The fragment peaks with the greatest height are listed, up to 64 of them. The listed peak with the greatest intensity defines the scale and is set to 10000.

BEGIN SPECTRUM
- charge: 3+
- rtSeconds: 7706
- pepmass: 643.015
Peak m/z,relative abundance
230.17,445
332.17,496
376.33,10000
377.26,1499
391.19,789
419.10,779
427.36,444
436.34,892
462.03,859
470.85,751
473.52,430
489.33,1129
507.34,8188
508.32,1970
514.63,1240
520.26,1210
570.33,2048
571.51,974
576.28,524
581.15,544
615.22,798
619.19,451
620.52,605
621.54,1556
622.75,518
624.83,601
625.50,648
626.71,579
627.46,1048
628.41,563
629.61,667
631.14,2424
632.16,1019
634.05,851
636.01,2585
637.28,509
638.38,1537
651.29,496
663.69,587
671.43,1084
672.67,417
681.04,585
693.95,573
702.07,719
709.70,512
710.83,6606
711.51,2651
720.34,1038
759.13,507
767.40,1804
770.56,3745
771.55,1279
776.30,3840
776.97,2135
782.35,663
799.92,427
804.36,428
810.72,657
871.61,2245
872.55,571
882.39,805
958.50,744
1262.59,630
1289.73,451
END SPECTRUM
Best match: (+229.16)-NLLTVTSSDEMMK(+229.16) (near certain)
Mods: a TMT 6/10/11-plex tag on the N-terminus and a TMT 6/10/11-plex tag on K13 | Formula: C76[13C]8H145N17[15N]2O27S2 | Species: Homo sapiens | Measured neutral mass: 1926.023 Da
Fragment assignments:
y1: 376.33
y1 13C: 377.26
b6-H2O++: 427.36
b6++: 436.34
b7-H2O++: 470.85
y2-H2O: 489.33
y2: 507.34
y2 13C: 508.32
b3 or y8-H2O++: 570.33
y3: 638.38
b4: 671.43
b11-H2O++: 702.07
b11++: 710.83
y4: 767.40
b5: 770.56
b5 13C: 771.55
b12++: 776.30
b6: 871.61
b6 13C: 872.55
y5: 882.39
b7: 958.50
b10: 1289.73

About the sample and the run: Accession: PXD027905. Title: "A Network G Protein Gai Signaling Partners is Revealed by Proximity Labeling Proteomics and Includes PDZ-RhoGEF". The sample was prepared from Homo sapiens. Proteins were proteolysed with trypsin. Precursors were fragmented using CID; instrument: Orbitrap Fusion. Fragment m/z values are accurate only to about 0.5.